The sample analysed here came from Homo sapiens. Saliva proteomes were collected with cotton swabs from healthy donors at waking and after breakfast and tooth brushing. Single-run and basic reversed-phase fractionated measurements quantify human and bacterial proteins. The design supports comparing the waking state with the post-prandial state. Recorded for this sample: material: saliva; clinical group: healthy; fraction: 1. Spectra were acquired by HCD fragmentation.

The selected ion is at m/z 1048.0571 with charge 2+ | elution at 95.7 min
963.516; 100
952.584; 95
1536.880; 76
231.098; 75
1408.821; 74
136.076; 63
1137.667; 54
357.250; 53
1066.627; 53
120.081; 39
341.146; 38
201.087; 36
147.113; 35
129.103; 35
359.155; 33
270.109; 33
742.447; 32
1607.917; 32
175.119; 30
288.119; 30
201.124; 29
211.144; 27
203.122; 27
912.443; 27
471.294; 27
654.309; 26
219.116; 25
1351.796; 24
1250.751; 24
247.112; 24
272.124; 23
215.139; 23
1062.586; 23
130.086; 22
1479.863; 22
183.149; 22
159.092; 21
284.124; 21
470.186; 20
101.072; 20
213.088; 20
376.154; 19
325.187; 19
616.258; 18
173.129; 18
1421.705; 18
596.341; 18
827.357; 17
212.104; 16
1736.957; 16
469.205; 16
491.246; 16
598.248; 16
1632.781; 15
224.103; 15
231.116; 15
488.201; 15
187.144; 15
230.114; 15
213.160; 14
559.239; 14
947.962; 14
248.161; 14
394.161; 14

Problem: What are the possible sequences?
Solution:
1. ESAAEAGAGTLANPLGTLNPLK (99%)

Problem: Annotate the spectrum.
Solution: 952.584 -> y9, 1536.880 -> y16, 1408.821 -> y14, 1137.667 -> y11, 357.250 -> y3, 1066.627 -> y10, 341.146 -> b4-18, 201.087 -> int AE, 147.113 -> y1, 129.103 -> y1-18, 359.155 -> b4, 270.109 -> b3-18, 742.447 -> y7, 1607.917 -> y17, 288.119 -> b3, 211.144 -> int PL, 471.294 -> y4, 1351.796 -> y13, 1250.751 -> y12, 272.124 -> int AAE, 215.139 -> int TL, 130.086 -> y1-17, 1479.863 -> y15, 183.149 -> int PL-28, 470.186 -> b5-18, 325.187 -> int NPL, 616.258 -> b7, 596.341 -> int PLGTLN, 827.357 -> b10-18, 212.104 -> int NP, 1736.957 -> y18, 598.248 -> b7-18, 488.201 -> b5, 187.144 -> int TL-28, 230.114 -> int SAA, 559.239 -> b6

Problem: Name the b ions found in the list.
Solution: b3, b4, b5, b6 and b7.